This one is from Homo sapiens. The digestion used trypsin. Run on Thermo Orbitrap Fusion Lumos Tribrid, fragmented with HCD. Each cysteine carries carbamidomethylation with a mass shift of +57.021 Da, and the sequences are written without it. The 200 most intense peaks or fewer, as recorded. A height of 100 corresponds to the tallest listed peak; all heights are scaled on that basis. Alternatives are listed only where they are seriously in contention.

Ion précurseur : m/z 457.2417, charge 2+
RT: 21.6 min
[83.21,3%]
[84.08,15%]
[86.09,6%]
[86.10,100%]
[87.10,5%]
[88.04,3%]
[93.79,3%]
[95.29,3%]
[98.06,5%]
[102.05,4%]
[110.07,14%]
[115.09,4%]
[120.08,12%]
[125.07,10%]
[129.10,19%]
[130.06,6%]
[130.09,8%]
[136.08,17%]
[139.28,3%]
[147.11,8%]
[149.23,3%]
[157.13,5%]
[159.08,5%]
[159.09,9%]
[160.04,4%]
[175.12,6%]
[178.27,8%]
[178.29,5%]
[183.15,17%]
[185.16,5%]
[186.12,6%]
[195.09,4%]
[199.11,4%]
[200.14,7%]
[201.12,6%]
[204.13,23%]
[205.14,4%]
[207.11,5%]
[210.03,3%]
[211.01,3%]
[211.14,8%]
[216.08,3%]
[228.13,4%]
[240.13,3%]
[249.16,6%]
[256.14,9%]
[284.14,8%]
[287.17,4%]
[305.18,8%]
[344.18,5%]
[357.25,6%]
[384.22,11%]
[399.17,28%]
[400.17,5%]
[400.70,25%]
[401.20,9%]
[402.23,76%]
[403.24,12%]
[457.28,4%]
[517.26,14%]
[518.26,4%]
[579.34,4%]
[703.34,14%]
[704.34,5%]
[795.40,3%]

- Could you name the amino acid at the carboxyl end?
  K (lysine).

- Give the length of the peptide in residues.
  Residues: 8.

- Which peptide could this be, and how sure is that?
  LPWDPTGK
Assignment confidence: 99%

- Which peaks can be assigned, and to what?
  immonium K-NH3: 84.08
immonium L/I: 86.10
immonium L/I 13C: 87.10
immonium D: 88.04
y(1)-H2O: 129.10
y(1)-NH3: 130.09
y(1): 147.11
internal TG: 159.08
immonium W: 159.09
a(2): 183.15
y(2)-H2O: 186.12
internal PT: 199.11
y(2): 204.13
y(2) 13C: 205.14
b(2): 211.14
internal PW-CO: 256.14
internal PW: 284.14
y(3)-H2O: 287.17
y(3): 305.18
y(4)-H2O: 384.22
internal PWD: 399.17
internal PWD 13C: 400.17
y(7)²⁺: 400.70
y(7)²⁺ 13C: 401.20
y(4): 402.23
y(4) 13C: 403.24
y(5): 517.26
y(6): 703.34
y(6) 13C: 704.34

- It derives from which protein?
  Small ribosomal subunit protein uS3 (RPS3, P23396), residues 190 to 197.